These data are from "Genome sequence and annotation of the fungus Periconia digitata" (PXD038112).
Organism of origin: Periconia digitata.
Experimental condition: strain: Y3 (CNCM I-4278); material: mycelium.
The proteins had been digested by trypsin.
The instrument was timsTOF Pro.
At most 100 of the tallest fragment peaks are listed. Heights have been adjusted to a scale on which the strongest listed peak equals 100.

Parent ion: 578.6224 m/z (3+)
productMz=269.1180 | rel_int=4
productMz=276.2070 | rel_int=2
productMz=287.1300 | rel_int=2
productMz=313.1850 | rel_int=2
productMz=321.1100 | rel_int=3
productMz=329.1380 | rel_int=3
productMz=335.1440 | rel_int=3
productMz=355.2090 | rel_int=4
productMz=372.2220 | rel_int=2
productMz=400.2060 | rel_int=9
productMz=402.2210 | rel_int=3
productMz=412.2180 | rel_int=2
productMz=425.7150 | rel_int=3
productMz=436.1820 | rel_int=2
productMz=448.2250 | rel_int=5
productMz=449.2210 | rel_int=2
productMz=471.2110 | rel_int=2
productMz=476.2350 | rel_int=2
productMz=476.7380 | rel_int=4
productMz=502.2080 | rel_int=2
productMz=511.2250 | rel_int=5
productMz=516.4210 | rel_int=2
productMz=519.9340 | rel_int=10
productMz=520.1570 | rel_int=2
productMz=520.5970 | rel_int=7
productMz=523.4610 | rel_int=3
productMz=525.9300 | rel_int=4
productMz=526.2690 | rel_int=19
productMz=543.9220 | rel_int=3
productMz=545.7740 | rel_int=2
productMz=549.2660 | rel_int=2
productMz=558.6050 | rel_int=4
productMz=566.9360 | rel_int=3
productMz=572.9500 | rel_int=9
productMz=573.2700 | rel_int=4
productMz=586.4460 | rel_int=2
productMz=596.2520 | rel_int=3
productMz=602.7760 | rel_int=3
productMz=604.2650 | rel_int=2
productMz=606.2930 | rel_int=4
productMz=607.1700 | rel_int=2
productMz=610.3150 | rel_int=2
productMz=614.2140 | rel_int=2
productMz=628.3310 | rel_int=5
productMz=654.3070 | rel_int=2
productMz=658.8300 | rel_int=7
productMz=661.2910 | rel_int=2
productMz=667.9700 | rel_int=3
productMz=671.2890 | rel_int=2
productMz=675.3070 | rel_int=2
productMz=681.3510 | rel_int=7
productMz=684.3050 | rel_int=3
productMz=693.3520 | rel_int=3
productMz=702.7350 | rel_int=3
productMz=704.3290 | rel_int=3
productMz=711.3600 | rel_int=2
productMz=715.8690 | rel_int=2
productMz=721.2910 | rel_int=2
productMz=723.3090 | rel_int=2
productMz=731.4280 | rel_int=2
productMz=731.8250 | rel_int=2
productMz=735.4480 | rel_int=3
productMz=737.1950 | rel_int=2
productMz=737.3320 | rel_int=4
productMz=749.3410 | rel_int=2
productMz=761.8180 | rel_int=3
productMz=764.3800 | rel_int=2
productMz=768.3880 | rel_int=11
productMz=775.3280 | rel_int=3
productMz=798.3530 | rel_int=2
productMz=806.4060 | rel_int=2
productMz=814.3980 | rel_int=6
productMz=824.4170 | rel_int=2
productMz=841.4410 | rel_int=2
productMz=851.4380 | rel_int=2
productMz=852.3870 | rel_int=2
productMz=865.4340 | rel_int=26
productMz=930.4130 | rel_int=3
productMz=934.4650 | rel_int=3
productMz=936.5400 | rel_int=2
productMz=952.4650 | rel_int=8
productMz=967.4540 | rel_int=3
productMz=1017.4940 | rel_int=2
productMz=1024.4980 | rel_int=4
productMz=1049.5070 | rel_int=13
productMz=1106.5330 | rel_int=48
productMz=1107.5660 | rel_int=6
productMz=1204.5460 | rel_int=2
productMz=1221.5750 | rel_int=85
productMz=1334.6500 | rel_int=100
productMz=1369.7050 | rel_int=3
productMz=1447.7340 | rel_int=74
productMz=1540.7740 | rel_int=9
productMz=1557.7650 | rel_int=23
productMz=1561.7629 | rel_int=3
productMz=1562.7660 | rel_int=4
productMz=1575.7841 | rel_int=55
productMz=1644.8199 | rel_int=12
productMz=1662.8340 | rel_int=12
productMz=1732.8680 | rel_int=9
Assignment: ASQLLDGPSPSFSGDKK 0.99
Modified residues: none; Molecular formula: C75H120N20O27; Calculated monoisotopic mass: 1732.8632 Da; Backbone bonds with an ion: 11 of 16; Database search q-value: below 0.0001; From protein: 6-phosphogluconate dehydrogenase, decarboxylating (PDIGIT_LOCUS8259, A0A9W4XRT0); Order not fixed by the main ion series: F12-K17
Annotation: 1334.65 (y13), 1221.58 (y12), 1447.73 (y14), 1575.78 (y15), 1106.53 (y11), 865.43 (y8), 1557.77 (y15-H2O), 1049.51 (y10), 1644.82 (y16-H2O), 1662.83 (y16), 768.39 (y7), 572.95 (prec-NH3³⁺), 952.47 (y9), 681.35 (y6), 658.83 (y13-H2O²⁺), 628.33 (b6), 476.74 (y9²⁺), 269.12 (b3-H2O), 934.47 (y9-H2O), 602.78 (y12-NH3²⁺), 1204.55 (y12-NH3), 715.87 (y14-NH3²⁺), 851.44 (b9-H2O), 287.13 (b3), 852.39 (b9-NH3), 764.38 (b8-H2O), 372.22 (y3-H2O), 610.32 (b6-H2O)